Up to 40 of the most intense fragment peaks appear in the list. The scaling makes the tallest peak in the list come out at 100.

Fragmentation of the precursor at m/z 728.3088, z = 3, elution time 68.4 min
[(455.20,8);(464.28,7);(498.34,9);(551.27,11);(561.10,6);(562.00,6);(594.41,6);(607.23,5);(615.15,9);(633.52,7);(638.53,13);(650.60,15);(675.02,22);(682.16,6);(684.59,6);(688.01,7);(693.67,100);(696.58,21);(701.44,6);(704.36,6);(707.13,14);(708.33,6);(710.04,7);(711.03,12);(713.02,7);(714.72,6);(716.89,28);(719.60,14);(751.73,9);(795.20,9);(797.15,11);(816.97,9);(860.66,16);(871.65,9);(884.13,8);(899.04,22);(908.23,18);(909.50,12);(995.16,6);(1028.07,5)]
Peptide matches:
* (+229.16)-YLEC(+57.02)ISC(+57.02)GSSDMSC(+57.02)ER (confidence 0.99)
Mods: a TMT 6/10/11-plex tag on the N-terminus, carbamidomethylation on C4, carbamidomethylation on C7 and carbamidomethylation on C14 | Theoretical neutral mass: 2181.9002 Da | Intensity explained: 47% | Cleavages seen: 8 of 15 | From protein: Urokinase plasminogen activator surface receptor (PLAUR, Q03405) | Position in protein: 114-129 | Measured neutral mass: 2181.905 Da
Fragment ions:
551.27: y4
607.23: a3
638.53: y11^2
650.60: b9^2
682.16: y5
693.67: b10^2
751.73: b11^2
795.20: b4
797.15: y6
816.97: b12^2
860.66: b13^2
884.13: y7
908.23: b5
1028.07: y9

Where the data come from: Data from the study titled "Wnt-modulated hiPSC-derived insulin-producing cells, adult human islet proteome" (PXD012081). Origin (species): Homo sapiens. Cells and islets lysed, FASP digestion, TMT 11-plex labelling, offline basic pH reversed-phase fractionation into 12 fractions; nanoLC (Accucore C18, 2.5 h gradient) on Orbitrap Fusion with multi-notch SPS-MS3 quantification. Conditions of this sample: run type: fraction series; material: hiPSC-derived pancreatic endocrine cells and adult pancreatic islets (mixed in TMT pool); extract: basic pH reversed-phase peptide fraction. Proteins were subjected to digestion with trypsin. Setup: Orbitrap Fusion, CID. Fragments were measured at unit resolution, so match them within 0.5 m/z.